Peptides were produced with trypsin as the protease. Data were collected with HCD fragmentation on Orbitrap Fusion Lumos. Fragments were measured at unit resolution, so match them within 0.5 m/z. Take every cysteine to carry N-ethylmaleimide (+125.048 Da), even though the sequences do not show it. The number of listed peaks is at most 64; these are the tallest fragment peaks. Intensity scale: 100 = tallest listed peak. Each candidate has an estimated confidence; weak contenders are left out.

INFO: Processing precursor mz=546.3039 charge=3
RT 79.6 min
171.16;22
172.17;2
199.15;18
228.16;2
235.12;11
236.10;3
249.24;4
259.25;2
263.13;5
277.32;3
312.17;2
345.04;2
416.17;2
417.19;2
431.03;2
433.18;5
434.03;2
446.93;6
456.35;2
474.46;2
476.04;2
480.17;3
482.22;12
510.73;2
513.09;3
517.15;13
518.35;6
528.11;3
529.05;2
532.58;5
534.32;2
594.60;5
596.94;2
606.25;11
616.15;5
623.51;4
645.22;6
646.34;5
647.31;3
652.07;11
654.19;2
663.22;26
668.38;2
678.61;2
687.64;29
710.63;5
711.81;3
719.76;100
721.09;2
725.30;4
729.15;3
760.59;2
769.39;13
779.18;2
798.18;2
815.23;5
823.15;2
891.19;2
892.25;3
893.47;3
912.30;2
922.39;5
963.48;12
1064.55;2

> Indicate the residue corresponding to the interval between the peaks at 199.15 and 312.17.
They sit 113.02 apart, and that matches leucine or isoleucine (L/I) (residue mass 113.08).

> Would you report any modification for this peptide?
No, nothing to report.

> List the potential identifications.
VVLNFTPHLVPMNR (0.99)

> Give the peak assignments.
mz,ion
517.15,y4
616.15,y5
963.48,y8
482.22,y8 2+
1064.55,y9
606.25,y10 2+
663.22,y11 2+
719.76,y12 2+
769.39,y13 2+
199.15,b2
312.17,b3
171.16,a2

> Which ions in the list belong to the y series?
y4, y5, y8, y9, y10, y11, y12 and y13.

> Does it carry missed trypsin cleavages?
The peptide contains none.